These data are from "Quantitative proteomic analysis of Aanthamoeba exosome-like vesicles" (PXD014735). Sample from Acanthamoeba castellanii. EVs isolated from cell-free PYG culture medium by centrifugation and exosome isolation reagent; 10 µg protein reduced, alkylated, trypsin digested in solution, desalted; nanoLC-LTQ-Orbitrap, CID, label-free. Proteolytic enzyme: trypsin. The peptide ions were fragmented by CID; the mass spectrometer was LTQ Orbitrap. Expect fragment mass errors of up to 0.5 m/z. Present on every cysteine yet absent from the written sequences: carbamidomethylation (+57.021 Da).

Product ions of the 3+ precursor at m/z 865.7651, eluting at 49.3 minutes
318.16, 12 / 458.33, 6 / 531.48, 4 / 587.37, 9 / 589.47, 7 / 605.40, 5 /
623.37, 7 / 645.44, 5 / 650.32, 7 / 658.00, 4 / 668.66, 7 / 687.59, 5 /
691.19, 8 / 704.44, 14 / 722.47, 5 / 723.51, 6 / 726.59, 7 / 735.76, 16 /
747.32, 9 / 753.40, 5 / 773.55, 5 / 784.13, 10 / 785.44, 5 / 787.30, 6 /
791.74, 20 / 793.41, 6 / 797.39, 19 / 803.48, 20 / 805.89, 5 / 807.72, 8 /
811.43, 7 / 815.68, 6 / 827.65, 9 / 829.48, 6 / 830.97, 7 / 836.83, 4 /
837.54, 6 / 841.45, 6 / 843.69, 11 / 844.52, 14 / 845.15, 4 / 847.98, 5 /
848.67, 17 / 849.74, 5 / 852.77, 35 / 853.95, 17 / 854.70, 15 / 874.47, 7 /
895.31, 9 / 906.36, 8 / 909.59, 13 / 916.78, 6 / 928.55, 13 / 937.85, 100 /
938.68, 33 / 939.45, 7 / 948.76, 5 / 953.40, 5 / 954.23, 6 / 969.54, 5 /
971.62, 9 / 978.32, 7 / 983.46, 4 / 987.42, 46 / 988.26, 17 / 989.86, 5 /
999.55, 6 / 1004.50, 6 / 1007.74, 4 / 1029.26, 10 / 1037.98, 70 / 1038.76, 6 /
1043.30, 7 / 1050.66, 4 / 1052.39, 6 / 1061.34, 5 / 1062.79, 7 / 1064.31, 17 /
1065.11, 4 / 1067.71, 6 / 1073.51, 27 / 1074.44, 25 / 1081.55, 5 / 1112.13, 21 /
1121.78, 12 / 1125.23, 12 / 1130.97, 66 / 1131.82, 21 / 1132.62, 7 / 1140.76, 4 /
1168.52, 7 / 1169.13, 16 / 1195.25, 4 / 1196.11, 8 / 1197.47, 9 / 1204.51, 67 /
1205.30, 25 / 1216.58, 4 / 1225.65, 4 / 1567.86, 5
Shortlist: {"STFDATVGIHPTTAEEFTTLEVTK": "99%"}
Molecular formula: C115H179N27O41; Explained intensity: 44%; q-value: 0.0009; Source protein: thioredoxin-disulfide reductase (NADPH) (ACA1_153040, L8HG59); Species: Acanthamoeba castellanii; Neutral mass: 2594.273 Da; Order not fixed by the main ion series: S1-T2, G8-I9, T12-E15, F17-T18, L20-E21, V22-K24
Fragment assignments:
b_3-H2O 318.16
y_4-H2O 458.33
y_5 589.47
b_6 623.37
b_7-H2O 704.44
b_7 722.47
y_13++ 735.76
y_14++ 784.13
b_16++ 829.48
y_15++ 852.77
b_9-H2O 874.47
y_17-H2O++ 928.55
y_17++ 937.85
b_18++ 953.40
y_18++ 987.42
y_19++ 1037.98
y_9 1067.71
y_20++ 1073.51
y_21-H2O++ 1121.78
b_21++ 1125.23
y_21++ 1130.97
y_22++ 1204.51